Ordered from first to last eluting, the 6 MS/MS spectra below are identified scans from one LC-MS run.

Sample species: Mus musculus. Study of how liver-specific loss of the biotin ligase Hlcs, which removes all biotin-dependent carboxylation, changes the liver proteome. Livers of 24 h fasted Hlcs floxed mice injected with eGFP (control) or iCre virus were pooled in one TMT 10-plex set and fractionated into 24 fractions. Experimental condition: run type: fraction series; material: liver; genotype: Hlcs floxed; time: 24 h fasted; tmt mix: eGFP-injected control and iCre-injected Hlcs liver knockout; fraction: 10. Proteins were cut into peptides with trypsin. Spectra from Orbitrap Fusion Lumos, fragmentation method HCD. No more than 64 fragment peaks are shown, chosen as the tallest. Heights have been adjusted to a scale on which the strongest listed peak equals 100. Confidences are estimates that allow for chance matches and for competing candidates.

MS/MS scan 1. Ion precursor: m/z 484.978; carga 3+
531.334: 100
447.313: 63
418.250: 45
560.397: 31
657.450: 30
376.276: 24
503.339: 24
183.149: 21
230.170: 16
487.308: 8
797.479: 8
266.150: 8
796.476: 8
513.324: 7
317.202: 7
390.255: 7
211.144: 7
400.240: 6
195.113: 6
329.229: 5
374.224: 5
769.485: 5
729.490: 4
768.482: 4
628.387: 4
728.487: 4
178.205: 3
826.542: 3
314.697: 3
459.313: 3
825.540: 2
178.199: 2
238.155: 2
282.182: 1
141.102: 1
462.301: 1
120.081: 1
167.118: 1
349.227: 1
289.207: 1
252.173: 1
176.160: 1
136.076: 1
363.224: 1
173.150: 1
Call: [TMT6plex]-STIPPAPLAK[TMT6plex] (99%)
Explained intensity: 88%; Measured neutral mass: 1451.912 Da
Peak labels:
ion	m/z
internal-PP-CO	167.118
internal-IP-CO	183.149
internal-PP	195.113
internal-IP	211.144
whole tag	230.170
internal-PPA	266.150
internal-APL	282.182
a1	289.207
b1	317.202
y4++	329.229
y1	376.276
a2	390.255
b2-H2O	400.240
b2	418.250
y2	447.313
a3	503.339
b3-H2O	513.324
b3	531.334
y3	560.397
b4	628.387
y4	657.450
y5	728.487
a6	768.482
b6	796.476
y6	825.540

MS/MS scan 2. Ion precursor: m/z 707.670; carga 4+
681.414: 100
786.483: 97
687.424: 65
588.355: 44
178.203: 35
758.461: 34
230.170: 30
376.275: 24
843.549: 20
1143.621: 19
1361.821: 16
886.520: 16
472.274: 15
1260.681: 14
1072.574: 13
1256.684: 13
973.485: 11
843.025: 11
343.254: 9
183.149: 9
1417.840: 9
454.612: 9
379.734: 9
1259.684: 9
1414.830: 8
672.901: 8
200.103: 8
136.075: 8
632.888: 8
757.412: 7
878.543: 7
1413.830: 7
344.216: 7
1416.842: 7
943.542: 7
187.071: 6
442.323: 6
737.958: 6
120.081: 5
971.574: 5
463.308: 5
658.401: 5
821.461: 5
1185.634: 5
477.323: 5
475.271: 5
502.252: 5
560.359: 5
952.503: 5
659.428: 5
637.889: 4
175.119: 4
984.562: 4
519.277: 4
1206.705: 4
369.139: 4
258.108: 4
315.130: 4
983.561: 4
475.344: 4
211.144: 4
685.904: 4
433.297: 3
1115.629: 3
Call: [TMT6plex]-TSGLVAQGEALPIPGAHRPGLVTK[TMT6plex] (99%)
Explained intensity: 71%; Measured neutral mass: 2826.651 Da
Peak labels:
ion	m/z
internal-LP-CO	183.149
internal-GE	187.071
internal-AQ	200.103
internal-LP	211.144
whole tag	230.170
internal-GEA	258.108
internal-QGE	315.130
y1	376.275
y11+++	454.612
b3	475.271
y2	477.323
internal-PGAHR	519.277
a4	560.359
b4	588.355
y10++	632.888
a5	659.428
y11-NH3++	672.901
y11++	681.414
b5	687.424
y12++	737.958
b6	758.461
y13++	786.483
y14++	843.025
y6	843.549
y15++	878.543
b7	886.520
b8	943.542
y17++	971.574
b9	1072.574
a10	1115.629
b10	1143.621
y11	1361.821

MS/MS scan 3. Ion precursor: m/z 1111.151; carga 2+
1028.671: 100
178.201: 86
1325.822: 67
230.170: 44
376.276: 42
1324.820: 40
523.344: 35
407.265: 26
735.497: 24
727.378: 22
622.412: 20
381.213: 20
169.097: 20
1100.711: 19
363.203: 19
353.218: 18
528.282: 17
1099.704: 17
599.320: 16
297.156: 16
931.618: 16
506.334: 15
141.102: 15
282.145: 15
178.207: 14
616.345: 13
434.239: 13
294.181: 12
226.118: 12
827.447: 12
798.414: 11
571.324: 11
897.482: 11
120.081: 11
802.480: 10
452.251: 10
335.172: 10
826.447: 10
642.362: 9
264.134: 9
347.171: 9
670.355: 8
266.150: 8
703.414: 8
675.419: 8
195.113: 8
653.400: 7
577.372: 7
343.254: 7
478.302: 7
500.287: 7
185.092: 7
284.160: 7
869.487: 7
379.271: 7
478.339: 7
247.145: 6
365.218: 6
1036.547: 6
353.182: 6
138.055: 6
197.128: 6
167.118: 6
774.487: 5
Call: APPSVFAQVPQAPPVLVFK[TMT6plex] (99%)
Explained intensity: 68%; Measured neutral mass: 2220.287 Da
Peak labels:
ion	m/z
Imm-F	120.081
a2	141.102
internal-PP-CO	167.118
b2	169.097
internal-PS	185.092
internal-PP	195.113
internal-VP	197.128
internal-PQ	226.118
whole tag	230.170
internal-VF	247.145
internal-PPS-H2O	264.134
b3	266.150
internal-PPS	282.145
internal-PSV	284.160
internal-PPV	294.181
internal-PQA	297.156
b4-H2O	335.172
internal-FAQ	347.171
b4	353.182
internal-APPV	365.218
y1	376.276
internal-PPSV	381.213
internal-PPVL	407.265
b5-H2O	434.239
b5	452.251
internal-PPVLV	506.334
y2	523.344
internal-PPSVF	528.282
a6	571.324
b6	599.320
y3	622.412
a7	642.362
internal-PPVLVF	653.400
b7	670.355
y4	735.497
b8	798.414
a9	869.487
b9	897.482
y6	931.618
y7	1028.671
y8	1099.704
y8 iso1	1100.711
y10	1324.820

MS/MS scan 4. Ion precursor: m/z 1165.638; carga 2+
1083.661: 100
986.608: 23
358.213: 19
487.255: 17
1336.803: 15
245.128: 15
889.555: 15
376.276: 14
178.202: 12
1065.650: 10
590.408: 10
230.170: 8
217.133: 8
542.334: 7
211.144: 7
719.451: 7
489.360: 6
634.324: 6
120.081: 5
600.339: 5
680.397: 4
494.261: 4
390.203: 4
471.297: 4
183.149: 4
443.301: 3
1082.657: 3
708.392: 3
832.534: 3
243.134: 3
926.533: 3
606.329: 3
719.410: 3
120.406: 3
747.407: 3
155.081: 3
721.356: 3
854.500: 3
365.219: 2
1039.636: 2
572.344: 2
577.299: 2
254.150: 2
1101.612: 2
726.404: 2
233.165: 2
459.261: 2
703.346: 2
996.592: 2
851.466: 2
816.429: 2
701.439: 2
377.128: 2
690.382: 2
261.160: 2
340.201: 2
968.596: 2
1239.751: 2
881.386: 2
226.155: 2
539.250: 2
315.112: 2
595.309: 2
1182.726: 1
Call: IPFLEFSC[Carbamidomethyl]PGVPPGLETLK[TMT6plex] (99%)
Explained intensity: 84%; Measured neutral mass: 2329.261 Da
Peak labels:
ion	m/z
Imm-F	120.081
internal-PG	155.081
a2	183.149
b2	211.144
internal-PF-CO	217.133
whole tag	230.170
internal-FL-CO	233.165
internal-LE	243.134
internal-PF	245.128
internal-PGV	254.150
internal-FL	261.160
internal-C[Carbamidomethyl]PG	315.112
b3-H2O	340.201
b3	358.213
internal-PPGL	365.219
y1	376.276
internal-FLE	390.203
a4	443.301
b4	471.297
internal-PFLE	487.255
y2	489.360
internal-PPGLE	494.261
a5	572.344
y3	590.408
internal-PPGLET	595.309
b5	600.339
internal-PFLEF	634.324
y4-H2O	701.439
a6	719.410
y4	719.451
internal-PFLEFS	721.356
b6	747.407
b7-H2O	816.429
y5	832.534
y6	889.555
y7-H2O	968.596
y7	986.608
y8-H2O	1065.650
y8	1083.661
y9	1182.726
y10	1239.751
y11	1336.803

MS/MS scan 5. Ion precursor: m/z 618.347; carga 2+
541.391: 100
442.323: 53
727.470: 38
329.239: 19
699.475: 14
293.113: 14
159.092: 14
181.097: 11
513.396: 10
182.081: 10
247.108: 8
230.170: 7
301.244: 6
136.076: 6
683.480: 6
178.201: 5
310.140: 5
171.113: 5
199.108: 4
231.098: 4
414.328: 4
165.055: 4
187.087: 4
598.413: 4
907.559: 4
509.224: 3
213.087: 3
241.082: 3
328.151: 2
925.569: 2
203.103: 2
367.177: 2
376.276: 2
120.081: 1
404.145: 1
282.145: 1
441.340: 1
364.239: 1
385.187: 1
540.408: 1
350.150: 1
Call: [TMT6plex]-VLVWPTEY (99%)
Explained intensity: 89%; Measured neutral mass: 1234.679 Da
Peak labels:
ion	m/z
Imm-Y	136.076
Imm-W	159.092
internal-PT-CO	171.113
internal-PT-H2O	181.097
y1	182.081
internal-PT	199.108
internal-TE-CO	203.103
internal-TE-H2O	213.087
whole tag	230.170
internal-TE	231.098
y2-H2O	293.113
a1	301.244
internal-PTE-H2O	310.140
internal-PTE	328.151
b1	329.239
internal-WPT-H2O	367.177
internal-WPT	385.187
a2	414.328
b2	442.323
y4	509.224
a3	513.396
b3	541.391
a4	699.475
b4	727.470
b6-H2O	907.559
b6	925.569

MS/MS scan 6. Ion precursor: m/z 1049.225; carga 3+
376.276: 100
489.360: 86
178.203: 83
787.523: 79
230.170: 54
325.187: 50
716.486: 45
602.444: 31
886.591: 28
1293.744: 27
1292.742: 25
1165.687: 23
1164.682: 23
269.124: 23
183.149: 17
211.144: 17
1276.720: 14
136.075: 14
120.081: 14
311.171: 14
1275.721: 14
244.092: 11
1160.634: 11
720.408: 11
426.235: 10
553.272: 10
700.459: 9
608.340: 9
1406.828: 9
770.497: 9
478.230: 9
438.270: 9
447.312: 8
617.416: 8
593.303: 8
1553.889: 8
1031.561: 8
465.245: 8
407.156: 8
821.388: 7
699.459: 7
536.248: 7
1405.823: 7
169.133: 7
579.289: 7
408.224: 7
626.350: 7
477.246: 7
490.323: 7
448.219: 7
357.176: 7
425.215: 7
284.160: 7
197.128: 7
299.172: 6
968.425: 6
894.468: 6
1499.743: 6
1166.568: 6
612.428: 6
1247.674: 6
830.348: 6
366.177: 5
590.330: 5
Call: ISTPLNPGNPVNNQM[Oxidation]FIQDYVANLLK[TMT6plex] (85%)
Explained intensity: 78%; Measured neutral mass: 3144.653 Da
Peak labels:
ion	m/z
Imm-F	120.081
Imm-Y	136.075
internal-PV-CO	169.133
internal-PL-CO	183.149
internal-PV	197.128
internal-PL	211.144
whole tag	230.170
internal-QD	244.092
internal-NPG	269.124
b3-H2O	284.160
internal-ANL	299.172
internal-NPV	311.171
internal-PLN	325.187
internal-IQD	357.176
internal-PGNP	366.177
y1	376.276
internal-QDY	407.156
internal-NPVN	425.215
internal-TPLN	426.235
internal-YVAN	448.219
internal-PGNPV	465.245
y2	489.360
internal-PVNNQ	553.272
internal-PGNPVN	579.289
internal-PLNPGN	593.303
y3	602.444
b6-H2O	608.340
b6	626.350
y4-NH3	699.459
y4	716.486
y5-NH3	770.497
y5	787.523
y6	886.591
b9	894.468
y8	1164.682
y8 iso1	1165.687
y9-NH3	1275.721
y9-NH3 iso1	1276.720
y9	1292.742
y9 iso1	1293.744
y10	1405.823
y10 iso1	1406.828